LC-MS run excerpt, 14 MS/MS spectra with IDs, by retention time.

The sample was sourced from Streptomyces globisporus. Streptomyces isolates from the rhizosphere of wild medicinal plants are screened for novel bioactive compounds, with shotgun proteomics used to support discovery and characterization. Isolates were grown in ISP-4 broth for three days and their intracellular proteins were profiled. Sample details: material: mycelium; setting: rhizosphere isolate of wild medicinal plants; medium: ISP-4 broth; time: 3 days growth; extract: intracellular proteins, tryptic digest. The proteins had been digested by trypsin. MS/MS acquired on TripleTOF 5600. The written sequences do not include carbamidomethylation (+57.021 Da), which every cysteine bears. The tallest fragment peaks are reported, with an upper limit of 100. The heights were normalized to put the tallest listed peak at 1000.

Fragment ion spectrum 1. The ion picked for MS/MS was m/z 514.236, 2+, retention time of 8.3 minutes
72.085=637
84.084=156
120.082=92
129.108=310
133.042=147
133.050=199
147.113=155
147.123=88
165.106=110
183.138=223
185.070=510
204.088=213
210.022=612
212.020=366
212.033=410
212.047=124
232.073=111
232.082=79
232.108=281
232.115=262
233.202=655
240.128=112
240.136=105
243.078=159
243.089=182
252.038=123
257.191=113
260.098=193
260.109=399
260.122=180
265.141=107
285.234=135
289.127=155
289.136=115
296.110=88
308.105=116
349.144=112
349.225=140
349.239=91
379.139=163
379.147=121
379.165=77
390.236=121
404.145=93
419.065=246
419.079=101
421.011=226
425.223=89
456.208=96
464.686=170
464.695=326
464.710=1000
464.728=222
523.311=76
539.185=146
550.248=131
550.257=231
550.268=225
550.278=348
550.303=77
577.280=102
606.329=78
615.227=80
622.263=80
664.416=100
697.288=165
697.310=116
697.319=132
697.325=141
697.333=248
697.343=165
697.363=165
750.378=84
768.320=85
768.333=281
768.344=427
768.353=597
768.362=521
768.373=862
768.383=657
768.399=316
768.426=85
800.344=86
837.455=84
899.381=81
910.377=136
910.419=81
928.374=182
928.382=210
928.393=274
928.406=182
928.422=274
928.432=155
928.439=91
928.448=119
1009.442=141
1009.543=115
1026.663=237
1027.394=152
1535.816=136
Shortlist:
* VCAFCKDK: 99%
Peaks accounted for: 464.710 is y7(2+) | 768.373 is y6 | 260.109 is b2 | 697.333 is y5 | 550.268 is y4 | 928.406 is y7 | 147.113 is y1 | 133.042 is imm(C(cam)) | 390.236 is y3 | 120.082 is imm(F)

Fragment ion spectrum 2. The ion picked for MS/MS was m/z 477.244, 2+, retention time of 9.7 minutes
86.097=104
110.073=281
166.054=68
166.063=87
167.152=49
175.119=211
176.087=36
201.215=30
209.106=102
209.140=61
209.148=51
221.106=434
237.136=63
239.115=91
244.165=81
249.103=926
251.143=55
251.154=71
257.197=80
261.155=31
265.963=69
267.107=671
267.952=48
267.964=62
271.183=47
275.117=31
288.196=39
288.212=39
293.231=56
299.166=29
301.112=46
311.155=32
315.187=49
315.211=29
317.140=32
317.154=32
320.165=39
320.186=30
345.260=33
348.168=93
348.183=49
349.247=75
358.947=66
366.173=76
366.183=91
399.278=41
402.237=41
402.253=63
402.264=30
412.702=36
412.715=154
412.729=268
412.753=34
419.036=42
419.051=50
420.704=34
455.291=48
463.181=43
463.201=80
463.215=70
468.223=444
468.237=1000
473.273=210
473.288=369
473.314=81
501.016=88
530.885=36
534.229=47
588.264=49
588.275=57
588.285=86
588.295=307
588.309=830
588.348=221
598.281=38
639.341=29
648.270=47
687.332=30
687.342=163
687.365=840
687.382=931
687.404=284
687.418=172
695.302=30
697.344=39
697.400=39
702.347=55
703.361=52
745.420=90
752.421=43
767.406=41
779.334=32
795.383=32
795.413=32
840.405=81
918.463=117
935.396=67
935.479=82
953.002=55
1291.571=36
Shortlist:
* EHVDANLR: 99%
Peaks accounted for: 468.237 is precursor-H2O(2+) | 687.382 is y6 | 249.103 is b2-H2O | 588.309 is y5 | 267.107 is b2 | 473.288 is y4 | 110.073 is imm(H) | 412.729 is y7(2+) | 175.119 is y1 | 86.097 is imm(L/I) | 348.168 is b3-H2O | 239.115 is a2 | 463.201 is b4-H2O | 366.173 is b3 | 402.253 is y3 | 237.136 is int HV | 209.140 is int HV-CO | 534.229 is b5-H2O | 648.270 is b6-H2O

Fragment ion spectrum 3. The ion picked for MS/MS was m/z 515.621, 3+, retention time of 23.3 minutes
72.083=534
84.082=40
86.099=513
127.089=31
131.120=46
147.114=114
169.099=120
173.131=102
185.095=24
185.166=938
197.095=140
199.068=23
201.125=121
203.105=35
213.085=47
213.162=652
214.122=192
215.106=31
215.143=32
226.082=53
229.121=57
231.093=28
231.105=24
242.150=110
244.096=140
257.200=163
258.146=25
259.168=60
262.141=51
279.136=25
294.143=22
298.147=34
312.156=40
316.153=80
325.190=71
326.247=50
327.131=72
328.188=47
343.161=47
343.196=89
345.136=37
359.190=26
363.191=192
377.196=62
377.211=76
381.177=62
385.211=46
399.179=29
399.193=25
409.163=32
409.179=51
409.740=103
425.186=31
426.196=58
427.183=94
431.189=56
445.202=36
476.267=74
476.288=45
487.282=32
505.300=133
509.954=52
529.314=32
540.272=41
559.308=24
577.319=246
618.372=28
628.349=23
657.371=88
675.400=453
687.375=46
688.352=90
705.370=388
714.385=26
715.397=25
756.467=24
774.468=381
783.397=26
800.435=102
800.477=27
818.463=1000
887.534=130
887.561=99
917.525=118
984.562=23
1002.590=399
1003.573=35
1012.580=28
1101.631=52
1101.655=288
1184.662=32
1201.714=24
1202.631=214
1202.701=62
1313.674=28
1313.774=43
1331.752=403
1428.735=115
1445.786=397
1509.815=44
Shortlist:
* VNETVDIVGIKTEK: 99%
Peaks accounted for: 72.083 is imm(V) | 86.099 is imm(L/I) | 675.400 is y6 | 1331.752 is y12 | 1002.590 is y9 | 1445.786 is y13 | 774.468 is y7 | 1101.655 is y10 | 214.122 is b2 | 197.095 is b2-NH3 | 505.300 is y4 | 201.125 is int TV | 1428.735 is y13-NH3 | 147.114 is y1 | 887.561 is y8 | 427.183 is b4-NH3 | 657.371 is y12-H2O(2+) | 316.153 is int TVD | 1202.701 is y11 | 377.196 is y3 | 426.196 is b4-H2O | 229.121 is int DI | 509.954 is precursor-NH3(3+) | 343.161 is b3 | 328.188 is int VDI | 385.211 is int DIVG | 84.082 is imm(K-NH3) | 487.282 is y4-H2O | 618.372 is y5 | 359.190 is y3-H2O | 714.385 is y13-H2O(2+) | 258.146 is y2-H2O | 756.467 is y7-H2O | 984.562 is y9-H2O
Probable second peptide in the scan: LVLQTITDK, 2+, precursor 515.81. Ions: 213.162 is b2 | 262.141 is y2 | 326.247 is b3 | 363.191 is y3 | 577.319 is y5 | 818.463 is y7

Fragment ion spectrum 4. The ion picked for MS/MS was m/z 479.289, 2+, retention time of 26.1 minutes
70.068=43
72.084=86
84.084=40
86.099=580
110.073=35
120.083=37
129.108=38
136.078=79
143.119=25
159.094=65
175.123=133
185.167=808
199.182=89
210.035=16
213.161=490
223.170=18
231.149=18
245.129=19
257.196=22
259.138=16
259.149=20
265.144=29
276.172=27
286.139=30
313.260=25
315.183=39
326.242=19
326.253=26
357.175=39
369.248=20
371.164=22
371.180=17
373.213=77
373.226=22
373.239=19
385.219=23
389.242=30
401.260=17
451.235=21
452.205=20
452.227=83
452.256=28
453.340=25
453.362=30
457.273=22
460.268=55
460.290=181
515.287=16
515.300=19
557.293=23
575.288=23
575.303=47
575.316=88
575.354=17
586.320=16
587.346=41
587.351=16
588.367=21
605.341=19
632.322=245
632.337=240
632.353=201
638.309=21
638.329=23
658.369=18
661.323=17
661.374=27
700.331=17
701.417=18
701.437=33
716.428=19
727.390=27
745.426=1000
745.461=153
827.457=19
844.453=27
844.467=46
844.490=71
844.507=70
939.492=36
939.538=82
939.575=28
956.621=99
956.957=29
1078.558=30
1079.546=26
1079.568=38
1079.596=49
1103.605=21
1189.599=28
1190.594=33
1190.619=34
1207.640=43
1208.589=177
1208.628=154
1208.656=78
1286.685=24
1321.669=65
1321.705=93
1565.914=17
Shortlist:
* LVLGDALTR: 99%
Peaks accounted for: 745.426 is y7 | 185.167 is a2 | 86.099 is imm(L/I) | 213.161 is b2 | 632.337 is y6 | 460.290 is y4 | 575.316 is y5 | 373.213 is y7(2+) | 844.490 is y8 | 357.175 is int LGDA | 286.139 is int LGD | 276.172 is y2 | 326.242 is b3 | 827.457 is y8-NH3 | 259.138 is y2-NH3

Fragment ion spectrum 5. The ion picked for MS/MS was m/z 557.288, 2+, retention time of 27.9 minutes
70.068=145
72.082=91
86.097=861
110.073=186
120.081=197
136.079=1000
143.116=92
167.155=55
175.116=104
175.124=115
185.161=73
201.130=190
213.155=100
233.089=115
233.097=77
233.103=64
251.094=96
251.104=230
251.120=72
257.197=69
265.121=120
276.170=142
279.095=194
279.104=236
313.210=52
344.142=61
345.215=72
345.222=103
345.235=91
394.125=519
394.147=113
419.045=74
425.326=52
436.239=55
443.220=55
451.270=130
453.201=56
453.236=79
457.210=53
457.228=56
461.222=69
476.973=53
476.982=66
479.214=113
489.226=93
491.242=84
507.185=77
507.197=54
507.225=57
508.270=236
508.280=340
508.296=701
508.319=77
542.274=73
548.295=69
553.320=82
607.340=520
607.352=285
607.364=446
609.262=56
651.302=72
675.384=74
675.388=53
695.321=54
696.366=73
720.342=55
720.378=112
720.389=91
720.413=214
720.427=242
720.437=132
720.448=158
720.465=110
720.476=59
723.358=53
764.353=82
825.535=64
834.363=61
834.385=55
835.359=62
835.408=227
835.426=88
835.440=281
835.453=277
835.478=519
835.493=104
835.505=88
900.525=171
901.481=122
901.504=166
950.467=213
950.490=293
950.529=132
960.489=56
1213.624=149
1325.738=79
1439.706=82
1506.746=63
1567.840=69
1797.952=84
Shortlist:
* YDDLVYGLR: 90%
Peaks accounted for: 86.097 is imm(L/I) | 394.125 is b3 | 508.280 is y4 | 950.490 is y8 | 607.352 is y5 | 835.453 is y7 | 251.104 is a2 | 279.095 is b2 | 720.437 is y6 | 479.214 is a4 | 175.116 is y1 | 345.222 is y3 | 72.082 is imm(V) | 344.142 is int DDL | 507.197 is b4

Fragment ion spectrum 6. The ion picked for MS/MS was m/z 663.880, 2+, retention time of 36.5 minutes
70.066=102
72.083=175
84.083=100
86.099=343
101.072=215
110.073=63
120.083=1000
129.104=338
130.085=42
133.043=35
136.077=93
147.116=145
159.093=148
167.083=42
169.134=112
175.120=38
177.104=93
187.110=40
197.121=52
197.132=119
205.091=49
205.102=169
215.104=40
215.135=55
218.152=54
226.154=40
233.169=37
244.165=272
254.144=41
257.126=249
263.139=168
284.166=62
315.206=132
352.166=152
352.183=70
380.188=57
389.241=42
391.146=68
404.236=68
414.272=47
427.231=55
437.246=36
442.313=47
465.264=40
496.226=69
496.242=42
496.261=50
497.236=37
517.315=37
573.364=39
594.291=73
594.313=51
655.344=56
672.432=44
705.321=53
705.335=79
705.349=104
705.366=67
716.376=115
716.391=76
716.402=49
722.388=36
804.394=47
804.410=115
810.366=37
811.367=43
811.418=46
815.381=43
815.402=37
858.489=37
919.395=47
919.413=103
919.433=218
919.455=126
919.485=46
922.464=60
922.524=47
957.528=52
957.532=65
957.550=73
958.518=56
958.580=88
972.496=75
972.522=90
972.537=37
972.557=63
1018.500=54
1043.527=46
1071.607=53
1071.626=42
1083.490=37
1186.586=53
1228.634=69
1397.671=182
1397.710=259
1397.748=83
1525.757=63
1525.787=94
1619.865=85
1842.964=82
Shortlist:
* GAQLGLDVALIEK: 90%
Peaks accounted for: 86.099 is imm(L/I) | 129.104 is y1-H2O | 257.126 is b3 | 101.072 is a2 | 72.083 is imm(V) | 655.344 is b7 | 427.231 is b5 | 672.432 is y6 | 130.085 is y1-NH3 | 389.241 is y3 | 573.364 is y5

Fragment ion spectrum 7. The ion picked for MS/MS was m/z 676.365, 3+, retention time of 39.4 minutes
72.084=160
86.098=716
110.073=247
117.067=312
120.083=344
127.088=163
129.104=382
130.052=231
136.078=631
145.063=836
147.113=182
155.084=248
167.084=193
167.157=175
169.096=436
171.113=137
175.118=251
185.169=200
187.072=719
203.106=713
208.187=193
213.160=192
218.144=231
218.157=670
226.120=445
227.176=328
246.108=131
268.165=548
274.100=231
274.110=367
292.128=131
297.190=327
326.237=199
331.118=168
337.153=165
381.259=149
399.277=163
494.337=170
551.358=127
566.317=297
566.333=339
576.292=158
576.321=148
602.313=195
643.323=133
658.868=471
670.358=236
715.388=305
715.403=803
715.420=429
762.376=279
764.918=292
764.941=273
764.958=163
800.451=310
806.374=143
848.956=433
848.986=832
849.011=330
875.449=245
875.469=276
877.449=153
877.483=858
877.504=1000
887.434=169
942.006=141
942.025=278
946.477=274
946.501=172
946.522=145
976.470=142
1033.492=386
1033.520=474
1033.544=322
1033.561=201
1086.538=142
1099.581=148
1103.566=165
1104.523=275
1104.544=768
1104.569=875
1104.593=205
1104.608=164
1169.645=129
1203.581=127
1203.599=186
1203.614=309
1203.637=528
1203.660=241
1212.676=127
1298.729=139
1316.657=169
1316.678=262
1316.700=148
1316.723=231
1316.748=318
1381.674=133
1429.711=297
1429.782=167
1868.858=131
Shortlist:
* SGEGPAVILVASALADRSDAK: 99%
Peaks accounted for: 877.504 is y18(2+) | 1104.569 is y11 | 145.063 is b2 | 848.986 is y17(2+) | 715.403 is y14(2+) | 86.098 is imm(L/I) | 268.165 is int PAV | 1203.637 is y12 | 1033.520 is y10 | 658.868 is y13(2+) | 226.120 is int GPA | 129.104 is y1-H2O | 117.067 is a2 | 800.451 is y16(2+) | 762.376 is y7 | 764.941 is y15(2+) | 875.449 is y8 | 670.358 is precursor-H2O(3+) | 1316.723 is y13 | 274.100 is b3 | 602.313 is y12(2+) | 147.113 is y1 | 946.501 is y9 | 494.337 is int PAVIL | 1429.782 is y14 | 576.321 is y5 | 1086.538 is y11-H2O | 942.006 is y19(2+) | 1298.729 is y13-H2O | 246.108 is a3

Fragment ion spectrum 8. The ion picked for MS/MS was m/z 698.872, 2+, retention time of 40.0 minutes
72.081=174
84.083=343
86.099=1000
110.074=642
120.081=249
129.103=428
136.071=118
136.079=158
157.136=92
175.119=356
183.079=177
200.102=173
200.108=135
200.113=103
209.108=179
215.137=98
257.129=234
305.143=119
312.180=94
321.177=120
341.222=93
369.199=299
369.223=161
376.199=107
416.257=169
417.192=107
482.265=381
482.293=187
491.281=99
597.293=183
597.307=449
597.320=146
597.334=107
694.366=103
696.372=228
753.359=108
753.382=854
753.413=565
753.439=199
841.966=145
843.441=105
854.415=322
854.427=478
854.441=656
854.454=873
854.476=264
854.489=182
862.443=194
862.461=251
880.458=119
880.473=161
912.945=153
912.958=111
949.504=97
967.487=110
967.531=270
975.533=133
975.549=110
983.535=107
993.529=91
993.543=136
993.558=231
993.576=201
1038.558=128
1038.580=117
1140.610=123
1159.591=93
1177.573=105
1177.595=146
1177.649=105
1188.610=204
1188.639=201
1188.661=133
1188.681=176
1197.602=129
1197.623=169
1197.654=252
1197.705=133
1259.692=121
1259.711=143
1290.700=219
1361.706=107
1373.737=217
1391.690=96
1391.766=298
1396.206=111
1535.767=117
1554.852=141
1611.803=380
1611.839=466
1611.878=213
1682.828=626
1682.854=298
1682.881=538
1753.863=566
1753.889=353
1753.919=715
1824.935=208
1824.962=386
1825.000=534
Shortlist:
* AQGFIEIFGLSSK: 90%
Peaks accounted for: 86.099 is imm(L/I) | 129.103 is y1-H2O | 1197.654 is y11 | 862.461 is y8-H2O | 120.081 is imm(F) | 257.129 is b3 | 993.558 is y9 | 183.079 is b2-NH3 | 200.102 is b2 | 416.257 is y4-H2O | 880.473 is y8 | 1140.610 is y10 | 321.177 is y3 | 975.549 is y9-H2O | 491.281 is y5

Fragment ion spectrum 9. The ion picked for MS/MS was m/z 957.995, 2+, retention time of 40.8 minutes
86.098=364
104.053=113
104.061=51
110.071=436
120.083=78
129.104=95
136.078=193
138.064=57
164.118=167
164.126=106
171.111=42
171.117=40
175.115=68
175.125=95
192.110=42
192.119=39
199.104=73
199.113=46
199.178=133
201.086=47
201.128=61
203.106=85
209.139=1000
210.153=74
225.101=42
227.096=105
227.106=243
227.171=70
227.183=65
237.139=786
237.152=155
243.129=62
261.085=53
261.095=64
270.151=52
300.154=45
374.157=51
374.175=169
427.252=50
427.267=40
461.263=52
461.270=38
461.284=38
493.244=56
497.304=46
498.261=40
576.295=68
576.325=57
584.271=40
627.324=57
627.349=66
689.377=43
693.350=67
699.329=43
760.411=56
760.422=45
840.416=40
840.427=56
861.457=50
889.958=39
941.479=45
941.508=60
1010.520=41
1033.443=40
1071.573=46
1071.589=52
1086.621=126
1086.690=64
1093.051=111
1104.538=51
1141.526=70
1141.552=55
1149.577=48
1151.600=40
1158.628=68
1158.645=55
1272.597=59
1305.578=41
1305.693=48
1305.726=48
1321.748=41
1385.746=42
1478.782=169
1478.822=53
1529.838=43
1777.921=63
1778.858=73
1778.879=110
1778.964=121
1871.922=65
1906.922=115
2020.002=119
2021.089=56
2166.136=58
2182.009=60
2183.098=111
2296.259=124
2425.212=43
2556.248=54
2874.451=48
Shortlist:
* HVPEFFSLPTAIDNSLK: 99%
Peaks accounted for: 209.139 is a2 | 110.071 is imm(H) | 86.098 is imm(L/I) | 120.083 is imm(F) | 1158.628 is y11 | 576.295 is y5 | 1777.921 is y16 | 1071.589 is y10 | 861.457 is y8 | 1305.693 is y12 | 300.154 is int AID | 760.422 is y7 | 941.479 is y9-NH3 | 689.377 is y6 | 461.270 is y4

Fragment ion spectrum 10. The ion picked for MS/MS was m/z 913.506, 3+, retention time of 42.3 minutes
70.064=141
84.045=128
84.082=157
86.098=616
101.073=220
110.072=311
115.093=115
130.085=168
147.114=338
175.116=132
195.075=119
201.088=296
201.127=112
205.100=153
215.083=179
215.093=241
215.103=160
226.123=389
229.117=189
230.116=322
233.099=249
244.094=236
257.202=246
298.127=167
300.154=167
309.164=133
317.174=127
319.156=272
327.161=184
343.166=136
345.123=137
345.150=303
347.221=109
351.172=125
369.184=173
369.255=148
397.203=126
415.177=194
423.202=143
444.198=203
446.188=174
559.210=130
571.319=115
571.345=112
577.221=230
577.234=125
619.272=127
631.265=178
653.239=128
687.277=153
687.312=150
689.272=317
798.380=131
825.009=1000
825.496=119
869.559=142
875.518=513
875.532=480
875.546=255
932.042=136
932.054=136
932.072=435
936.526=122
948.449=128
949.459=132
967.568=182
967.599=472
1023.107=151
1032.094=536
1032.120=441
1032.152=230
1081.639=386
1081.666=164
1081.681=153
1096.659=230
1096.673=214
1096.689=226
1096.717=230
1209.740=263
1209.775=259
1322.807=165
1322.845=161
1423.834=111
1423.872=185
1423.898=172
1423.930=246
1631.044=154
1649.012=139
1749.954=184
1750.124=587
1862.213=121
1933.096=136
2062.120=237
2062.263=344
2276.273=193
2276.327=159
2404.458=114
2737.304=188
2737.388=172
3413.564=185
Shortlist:
* MTTQDVEAITPQTLINIRPVVASIK: 99%
Peaks accounted for: 825.009 is y15(2+) | 86.098 is imm(L/I) | 875.532 is y16(2+) | 967.599 is y18(2+) | 1032.120 is y19(2+) | 932.072 is y17(2+) | 1081.639 is y20(2+) | 147.114 is y1 | 1209.775 is y11 | 233.099 is b2 | 1096.689 is y10 | 444.198 is b4-H2O | 215.083 is b2-H2O | 446.188 is int TTQD | 1423.898 is y13 | 130.085 is y1-NH3 | 300.154 is int VEA | 1322.845 is y12 | 84.082 is imm(K-NH3) | 205.100 is a2 | 1023.107 is y19-H2O(2+) | 869.559 is y8 | 70.064 is imm(P) | 1649.012 is y15 | 559.210 is b5-H2O | 84.045 is imm(E-H2O) | 577.234 is b5 | 201.127 is y4-NH3(2+)

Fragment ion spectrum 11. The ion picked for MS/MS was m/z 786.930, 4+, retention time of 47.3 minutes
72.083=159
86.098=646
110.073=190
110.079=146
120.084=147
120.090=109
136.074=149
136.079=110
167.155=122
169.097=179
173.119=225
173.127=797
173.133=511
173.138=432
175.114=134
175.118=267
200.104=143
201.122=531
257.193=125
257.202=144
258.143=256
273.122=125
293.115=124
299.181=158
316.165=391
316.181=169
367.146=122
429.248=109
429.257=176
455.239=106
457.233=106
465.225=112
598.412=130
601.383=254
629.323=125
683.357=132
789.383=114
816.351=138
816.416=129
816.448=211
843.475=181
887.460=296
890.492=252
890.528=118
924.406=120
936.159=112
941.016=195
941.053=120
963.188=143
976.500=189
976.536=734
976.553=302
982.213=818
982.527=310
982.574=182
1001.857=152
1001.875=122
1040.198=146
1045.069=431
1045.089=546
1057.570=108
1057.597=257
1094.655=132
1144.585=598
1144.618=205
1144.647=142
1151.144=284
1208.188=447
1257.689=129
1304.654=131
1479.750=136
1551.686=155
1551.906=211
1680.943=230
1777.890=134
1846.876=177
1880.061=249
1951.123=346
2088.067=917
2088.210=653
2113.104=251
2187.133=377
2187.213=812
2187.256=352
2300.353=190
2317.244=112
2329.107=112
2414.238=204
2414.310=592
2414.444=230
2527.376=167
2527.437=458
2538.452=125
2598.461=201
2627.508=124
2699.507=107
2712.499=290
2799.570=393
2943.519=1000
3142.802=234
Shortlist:
* SLGSSNAINIVHATVEALKGLQRPEEIAAR: 90%
Peaks accounted for: 982.213 is y28(3+) | 2187.213 is b22-NH3 | 173.127 is a2 | 86.098 is imm(L/I) | 1045.089 is y19(2+) | 201.122 is b2 | 1208.188 is y22(2+) | 976.553 is y18(2+) | 1151.144 is y21(2+) | 175.118 is y1 | 258.143 is b3 | 890.492 is y16(2+) | 1680.943 is y15 | 1551.906 is y14 | 941.016 is y17(2+) | 110.073 is imm(H) | 843.475 is y23(3+) | 72.083 is imm(V) | 299.181 is y3-H2O | 963.188 is y27(3+) | 683.357 is b14(2+)

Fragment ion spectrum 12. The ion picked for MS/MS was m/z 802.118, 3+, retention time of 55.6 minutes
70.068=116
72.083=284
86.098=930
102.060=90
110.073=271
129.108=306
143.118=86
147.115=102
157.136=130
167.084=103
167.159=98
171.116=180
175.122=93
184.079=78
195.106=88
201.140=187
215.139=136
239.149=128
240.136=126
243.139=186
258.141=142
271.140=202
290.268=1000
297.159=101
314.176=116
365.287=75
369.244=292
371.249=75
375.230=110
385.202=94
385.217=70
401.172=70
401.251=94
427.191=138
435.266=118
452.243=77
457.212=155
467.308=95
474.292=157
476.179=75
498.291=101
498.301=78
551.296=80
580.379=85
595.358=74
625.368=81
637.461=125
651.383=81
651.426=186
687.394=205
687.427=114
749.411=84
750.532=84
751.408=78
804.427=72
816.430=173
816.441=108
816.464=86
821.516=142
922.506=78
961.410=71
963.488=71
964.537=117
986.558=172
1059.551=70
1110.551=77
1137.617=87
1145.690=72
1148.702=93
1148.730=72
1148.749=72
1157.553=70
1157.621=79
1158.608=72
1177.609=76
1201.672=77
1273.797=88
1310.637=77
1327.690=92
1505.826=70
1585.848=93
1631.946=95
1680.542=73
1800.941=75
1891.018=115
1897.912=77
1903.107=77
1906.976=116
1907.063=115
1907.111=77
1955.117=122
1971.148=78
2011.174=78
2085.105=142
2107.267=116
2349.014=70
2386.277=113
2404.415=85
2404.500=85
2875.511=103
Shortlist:
* LALEAPLKQIAVNGGLEGGVVVEK: 90%
Peaks accounted for: 86.098 is imm(L/I) | 72.083 is imm(V) | 687.394 is y7 | 271.140 is int VNG | 986.558 is y10 | 474.292 is y4 | 258.141 is y2-H2O | 157.136 is a2 | 70.068 is imm(P) | 375.230 is y3 | 816.441 is y8 | 147.115 is y1 | 498.291 is b5 | 1148.702 is b11 | 1137.617 is y23-NH3(2+) | 580.379 is int PLKQI | 1157.621 is y12 | 1907.111 is y19

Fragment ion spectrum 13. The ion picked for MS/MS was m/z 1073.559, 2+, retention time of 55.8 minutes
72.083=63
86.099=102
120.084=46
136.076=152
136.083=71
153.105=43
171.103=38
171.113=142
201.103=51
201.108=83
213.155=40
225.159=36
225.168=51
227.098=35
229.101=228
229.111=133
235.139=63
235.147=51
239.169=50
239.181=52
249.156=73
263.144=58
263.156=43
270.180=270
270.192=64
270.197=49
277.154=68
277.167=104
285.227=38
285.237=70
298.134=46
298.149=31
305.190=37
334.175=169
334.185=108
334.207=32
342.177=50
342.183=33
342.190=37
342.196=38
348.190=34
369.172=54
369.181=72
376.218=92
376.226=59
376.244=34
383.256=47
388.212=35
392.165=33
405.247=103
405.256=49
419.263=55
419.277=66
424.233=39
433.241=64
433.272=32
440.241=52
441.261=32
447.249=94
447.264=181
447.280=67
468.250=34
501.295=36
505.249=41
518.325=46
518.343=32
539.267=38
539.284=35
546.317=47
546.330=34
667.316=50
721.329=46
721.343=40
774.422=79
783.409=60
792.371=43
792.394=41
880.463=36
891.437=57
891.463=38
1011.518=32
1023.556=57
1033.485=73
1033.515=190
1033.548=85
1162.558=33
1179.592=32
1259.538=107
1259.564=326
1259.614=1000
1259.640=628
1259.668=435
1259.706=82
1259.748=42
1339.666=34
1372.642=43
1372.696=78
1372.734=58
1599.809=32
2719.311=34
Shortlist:
* VAVYLPMIPEAAVAMLACAR: 99%
Peaks accounted for: 1259.614 is y12 | 270.180 is b3 | 1033.515 is y10 | 334.175 is int AVY | 136.076 is imm(Y) | 171.113 is b2 | 405.247 is a4 | 86.099 is imm(L/I) | 376.218 is int VYL | 774.422 is b7 | 1372.696 is y13 | 433.241 is b4 | 72.083 is imm(V) | 369.172 is int PEAA | 153.105 is b2-H2O | 792.394 is y7 | 721.343 is y6 | 891.463 is y8 | 546.330 is b5 | 342.183 is int LPM | 1162.558 is y11

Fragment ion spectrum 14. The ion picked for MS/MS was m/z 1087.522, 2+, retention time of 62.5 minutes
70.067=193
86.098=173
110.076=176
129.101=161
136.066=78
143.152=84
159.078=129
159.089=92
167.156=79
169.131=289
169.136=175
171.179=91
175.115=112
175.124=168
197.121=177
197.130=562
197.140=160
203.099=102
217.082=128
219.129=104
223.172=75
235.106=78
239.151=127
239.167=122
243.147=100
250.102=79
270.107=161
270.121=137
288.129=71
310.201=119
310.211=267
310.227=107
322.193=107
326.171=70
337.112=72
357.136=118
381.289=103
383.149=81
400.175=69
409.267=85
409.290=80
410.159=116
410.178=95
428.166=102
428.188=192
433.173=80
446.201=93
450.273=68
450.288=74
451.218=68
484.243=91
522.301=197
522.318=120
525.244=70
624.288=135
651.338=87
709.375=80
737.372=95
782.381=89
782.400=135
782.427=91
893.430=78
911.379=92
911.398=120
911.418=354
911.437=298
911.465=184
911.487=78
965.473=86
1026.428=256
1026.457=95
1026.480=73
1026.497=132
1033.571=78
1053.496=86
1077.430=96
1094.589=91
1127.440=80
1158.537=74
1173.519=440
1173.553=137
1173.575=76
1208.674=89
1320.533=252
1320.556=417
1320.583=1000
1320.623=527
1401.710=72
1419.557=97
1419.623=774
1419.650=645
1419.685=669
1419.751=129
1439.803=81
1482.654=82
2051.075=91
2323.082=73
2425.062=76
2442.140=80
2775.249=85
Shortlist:
* ASEGTPVIVFFDEMESLFR: 99%
Peaks accounted for: 1320.583 is y10 | 1419.650 is y11 | 1173.519 is y9 | 911.437 is y7 | 310.211 is int PVI | 522.301 is y4 | 70.067 is imm(P) | 86.098 is imm(L/I) | 270.107 is b3-H2O | 624.288 is b7-H2O | 159.078 is b2 | 322.193 is y2 | 1026.457 is y8 | 737.372 is b8-H2O | 782.381 is y6 | 651.338 is y5 | 893.430 is y7-H2O